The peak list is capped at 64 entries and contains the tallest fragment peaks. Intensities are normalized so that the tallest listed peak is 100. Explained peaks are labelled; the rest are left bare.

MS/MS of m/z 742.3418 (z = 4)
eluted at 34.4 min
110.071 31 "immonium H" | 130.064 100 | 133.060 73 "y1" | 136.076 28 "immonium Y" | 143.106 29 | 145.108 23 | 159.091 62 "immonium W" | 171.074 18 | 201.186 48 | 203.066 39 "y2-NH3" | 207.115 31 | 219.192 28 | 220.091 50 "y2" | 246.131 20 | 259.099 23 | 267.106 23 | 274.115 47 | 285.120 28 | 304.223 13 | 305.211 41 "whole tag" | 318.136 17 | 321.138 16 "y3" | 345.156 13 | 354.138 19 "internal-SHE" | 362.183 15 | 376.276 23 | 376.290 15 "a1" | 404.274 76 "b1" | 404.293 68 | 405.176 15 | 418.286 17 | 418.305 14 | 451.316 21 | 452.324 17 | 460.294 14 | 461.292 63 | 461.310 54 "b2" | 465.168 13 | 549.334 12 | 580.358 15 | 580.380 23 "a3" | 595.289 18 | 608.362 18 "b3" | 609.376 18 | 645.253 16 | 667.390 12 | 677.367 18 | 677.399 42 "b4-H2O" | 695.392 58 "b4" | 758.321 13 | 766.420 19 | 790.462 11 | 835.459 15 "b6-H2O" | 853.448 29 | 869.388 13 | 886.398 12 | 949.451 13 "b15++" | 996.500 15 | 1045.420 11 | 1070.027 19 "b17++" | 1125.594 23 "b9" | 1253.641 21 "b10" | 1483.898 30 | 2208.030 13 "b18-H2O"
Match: [iTRAQ8plex]-VGFSASSGQQYQSHELQSWSFTSN, probability 0.90
Molecular formula: C123[13C]7H188N35[15N]O44; Calculated mass: 2965.3785 Da; Error: -13.6 ppm; Share of listed intensity explained: 43%; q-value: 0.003; Organism: Arachis hypogaea; Observed mass: 2965.338 Da; Termini: one end was not made by the enzyme; Order taken from the database: A5-Q9, Y11-E15, L16-Q17, S18-F21

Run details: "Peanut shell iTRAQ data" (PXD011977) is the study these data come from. Species of origin: Arachis hypogaea. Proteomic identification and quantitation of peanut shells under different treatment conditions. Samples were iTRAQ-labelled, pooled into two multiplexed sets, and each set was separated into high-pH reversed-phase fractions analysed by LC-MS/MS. Sample conditions: run type: fraction series; material: shell; extract: high-pH reversed-phase peptide fraction; itraq channels: mixed treatment conditions. Enzymatic digestion was performed using trypsin. Data acquired on TripleTOF 5600.